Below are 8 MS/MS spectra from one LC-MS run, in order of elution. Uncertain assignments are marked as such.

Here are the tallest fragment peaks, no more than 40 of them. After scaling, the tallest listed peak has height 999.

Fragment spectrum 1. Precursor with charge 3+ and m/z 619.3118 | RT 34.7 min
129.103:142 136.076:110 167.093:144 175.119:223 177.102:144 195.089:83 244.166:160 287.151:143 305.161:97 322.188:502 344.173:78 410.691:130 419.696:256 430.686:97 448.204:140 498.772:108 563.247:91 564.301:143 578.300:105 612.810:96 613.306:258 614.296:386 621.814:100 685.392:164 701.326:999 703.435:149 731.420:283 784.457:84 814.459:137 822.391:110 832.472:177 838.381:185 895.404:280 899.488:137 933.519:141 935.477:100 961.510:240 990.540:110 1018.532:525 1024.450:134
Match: (+57.02)-FRVTGLTEGHSYEFR (confidence 70%); or another sequence or form (confidence 30%)
Marked peaks: immonium Y 136.076, internal GH-28 167.093, y1 175.119, a1 177.102, internal GH 195.089, y2-17 305.161, y2 322.188, b2-17 344.173, y6-18^2+ 410.691, y6^2+ 419.696, y7^2+ 448.204, y9^2+ 563.247, b10^2+ 578.300, b11-18^2+ 612.810, precursor-18^3+ 613.306, y4 614.296, b11^2+ 621.814, y5 701.326, b6 731.420, b7-18 814.459, b7 832.472, y6 838.381, y7 895.404, a8 933.519, b8 961.510, a9 990.540, b9 1018.532, y8 1024.450

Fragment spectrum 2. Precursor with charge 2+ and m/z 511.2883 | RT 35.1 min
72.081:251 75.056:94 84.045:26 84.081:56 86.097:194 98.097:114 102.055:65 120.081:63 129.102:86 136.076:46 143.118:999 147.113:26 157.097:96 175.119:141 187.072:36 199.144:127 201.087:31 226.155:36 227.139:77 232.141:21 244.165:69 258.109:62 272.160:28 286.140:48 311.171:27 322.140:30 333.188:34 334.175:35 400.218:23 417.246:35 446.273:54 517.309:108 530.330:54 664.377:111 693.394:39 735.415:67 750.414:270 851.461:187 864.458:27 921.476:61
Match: (+57.02)-ITGYIIER (confidence 45%); or (+57.02)-ITGYLIER (confidence 45%)
The I/L forms fit the peaks equally well.
Marked peaks (top candidate): immonium E-18 84.045, immonium L/I 86.097, immonium E 102.055, immonium Y 136.076, a1 143.118, y1 175.119, a2 244.165, b2 272.160, b3-18 311.171, internal TGY 322.140, internal GYI 334.175, y3-17 400.218, y3 417.246, y4 530.330, y5 693.394, y6 750.414, y7 851.461

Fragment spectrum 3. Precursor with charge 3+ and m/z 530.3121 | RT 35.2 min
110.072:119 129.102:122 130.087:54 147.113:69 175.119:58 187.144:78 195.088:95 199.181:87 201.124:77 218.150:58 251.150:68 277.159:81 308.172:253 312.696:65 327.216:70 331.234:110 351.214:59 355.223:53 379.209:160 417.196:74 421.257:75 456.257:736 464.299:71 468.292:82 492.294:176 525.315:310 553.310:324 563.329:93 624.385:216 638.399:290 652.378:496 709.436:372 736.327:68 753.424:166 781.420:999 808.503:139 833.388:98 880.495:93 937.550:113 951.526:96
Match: (+57.02)-RIEPVEVALGHLAK (confidence 70%); or another sequence or form (confidence 30%)
Marked peaks: immonium H 110.072, y1-18 129.102, y1-17 130.087, y1 147.113, internal GH 195.088, y2-17 201.124, y2 218.150, internal HL 251.150, b4^2+ 277.159, internal LGH 308.172, b2 327.216, y3 331.234, y7^2+ 355.223, internal ALGH 379.209, internal LGHL 421.257, b3 456.257, y4 468.292, y5 525.315, b4 553.310, a5 624.385, y6 638.399, b5 652.378, y7 709.436, a6 753.424, b6 781.420, y8 808.503, b7 880.495, y9 937.550, b8 951.526

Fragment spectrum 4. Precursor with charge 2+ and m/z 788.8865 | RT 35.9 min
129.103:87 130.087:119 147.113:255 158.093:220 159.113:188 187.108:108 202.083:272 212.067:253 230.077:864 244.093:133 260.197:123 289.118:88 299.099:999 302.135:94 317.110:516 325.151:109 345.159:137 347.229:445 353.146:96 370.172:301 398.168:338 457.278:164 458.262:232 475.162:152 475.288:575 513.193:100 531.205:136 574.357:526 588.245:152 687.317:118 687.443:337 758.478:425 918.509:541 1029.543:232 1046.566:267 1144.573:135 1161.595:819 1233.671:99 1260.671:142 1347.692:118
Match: (+57.02)-GDSVDQC(+57.02)ALVQSIK (confidence 70%); or another sequence or form (confidence 30%)
Marked peaks: y1-18 129.103, y1-17 130.087, y1 147.113, internal SV-28 159.113, internal SV 187.108, a2 202.083, b2-18 212.067, b2 230.077, internal DQ 244.093, y2 260.197, a3 289.118, b3-18 299.099, internal DSV 302.135, b3 317.110, internal C(+57.02)AL 345.159, y3 347.229, b4-18 398.168, y4-18 457.278, y4-17 458.262, internal DQC(+57.02)A 475.162, y4 475.288, b5-18 513.193, b5 531.205, y5 574.357, y6 687.443, y7 758.478, y8 918.509, y9-17 1029.543, y9 1046.566, y10-17 1144.573, y10 1161.595, y11 1260.671, y12 1347.692

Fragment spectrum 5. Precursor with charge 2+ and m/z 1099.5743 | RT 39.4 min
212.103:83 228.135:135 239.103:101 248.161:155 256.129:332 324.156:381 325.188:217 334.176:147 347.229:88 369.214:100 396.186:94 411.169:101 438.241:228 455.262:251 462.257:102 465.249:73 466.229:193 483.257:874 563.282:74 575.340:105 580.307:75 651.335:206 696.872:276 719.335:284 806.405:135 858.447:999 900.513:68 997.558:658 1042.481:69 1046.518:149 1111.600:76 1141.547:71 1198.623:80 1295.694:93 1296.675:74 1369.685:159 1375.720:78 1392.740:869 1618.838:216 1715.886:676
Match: unidentified

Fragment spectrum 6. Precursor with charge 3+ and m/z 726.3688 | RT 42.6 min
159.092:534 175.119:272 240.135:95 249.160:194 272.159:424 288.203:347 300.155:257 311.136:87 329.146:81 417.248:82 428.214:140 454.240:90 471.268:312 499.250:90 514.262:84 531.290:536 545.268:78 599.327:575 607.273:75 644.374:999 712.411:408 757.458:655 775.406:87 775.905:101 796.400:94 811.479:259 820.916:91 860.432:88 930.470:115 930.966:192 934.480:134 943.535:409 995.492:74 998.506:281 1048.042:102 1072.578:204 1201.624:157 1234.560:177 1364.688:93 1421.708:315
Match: (+57.02)-LEQAEKGYEEWLLNEIR (confidence 75%); or another sequence or form (confidence 25%)
Marked peaks: immonium W 159.092, y1 175.119, a2 272.159, y2 288.203, b2 300.155, internal EQA-18 311.136, internal EQA 329.146, y3 417.248, b3 428.214, b4 499.250, y4-17 514.262, y4 531.290, y5 644.374, y6 757.458, y12^2+ 775.406, y12^2+ isotope 775.905, y15-18^2+ 930.470, y15-17^2+ 930.966, y7 943.535, y8 1072.578, y9 1201.624, b10 1234.560, y10 1364.688, y11 1421.708

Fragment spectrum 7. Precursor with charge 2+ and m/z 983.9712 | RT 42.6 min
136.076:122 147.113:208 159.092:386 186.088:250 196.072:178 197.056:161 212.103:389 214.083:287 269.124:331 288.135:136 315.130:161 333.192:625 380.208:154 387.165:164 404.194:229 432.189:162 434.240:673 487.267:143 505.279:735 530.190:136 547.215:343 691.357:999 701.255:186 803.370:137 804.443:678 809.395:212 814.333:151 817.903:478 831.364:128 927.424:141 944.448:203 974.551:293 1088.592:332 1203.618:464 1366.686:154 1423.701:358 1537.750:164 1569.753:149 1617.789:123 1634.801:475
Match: (+57.02)-SSTPNGYDNGIIWATWK (confidence 65%); or another sequence or form (confidence 35%)
Marked peaks: immonium Y 136.076, y1 147.113, immonium W 159.092, internal PN 212.103, b2-18 214.083, internal PNG 269.124, internal TW 288.135, b3-18 315.130, y2 333.192, internal PNGY 432.189, y3 434.240, y4-18 487.267, y4 505.279, internal PNGYD 547.215, y5 691.357, y6 804.443, y14-17^2+ 809.395, y14^2+ 817.903, y8 974.551, y9 1088.592, y10 1203.618, y11 1366.686, y12 1423.701, y13 1537.750, y14-17 1617.789, y14 1634.801

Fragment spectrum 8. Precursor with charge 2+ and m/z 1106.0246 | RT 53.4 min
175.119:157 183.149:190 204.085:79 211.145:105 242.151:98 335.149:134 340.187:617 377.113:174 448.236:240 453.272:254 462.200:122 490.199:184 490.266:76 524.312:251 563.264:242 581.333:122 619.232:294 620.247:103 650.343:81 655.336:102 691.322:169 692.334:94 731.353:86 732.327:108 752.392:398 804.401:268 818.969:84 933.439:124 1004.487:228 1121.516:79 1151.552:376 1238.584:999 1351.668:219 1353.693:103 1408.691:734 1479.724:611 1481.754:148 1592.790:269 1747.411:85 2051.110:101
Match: C(+47.98)QPLELAGLSFAELQDLC(+57.02)R (confidence 85%); or another sequence or form (confidence 15%)
Marked peaks: y1 175.119, internal PL-28 183.149, internal PL 211.145, internal LQ 242.151, y2 335.149, internal PLE 340.187, b3 377.113, y3 448.236, internal PLEL 453.272, a4 462.200, b4 490.199, internal PLELA 524.312, y4 563.264, internal PLELAG 581.333, b5 619.232, y5 691.322, y13-18^2+ 731.353, b6 732.327, y6 804.401, y7 933.439, y8 1004.487, y9 1151.552, y10 1238.584, y11 1351.668, y12 1408.691, y13 1479.724, y14 1592.790

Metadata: Taxon: Sus scrofa domesticus. Porcine hearts decellularized and processed to ECM hydrogel; bottom-up proteomics digestion; LC-MS/MS on Q Exactive HF. Experimental condition: material: decellularized heart extracellular matrix hydrogel. Protein digestion was performed with trypsin. The mass spectrometer used was Q Exactive HF, with HCD as the fragmentation method.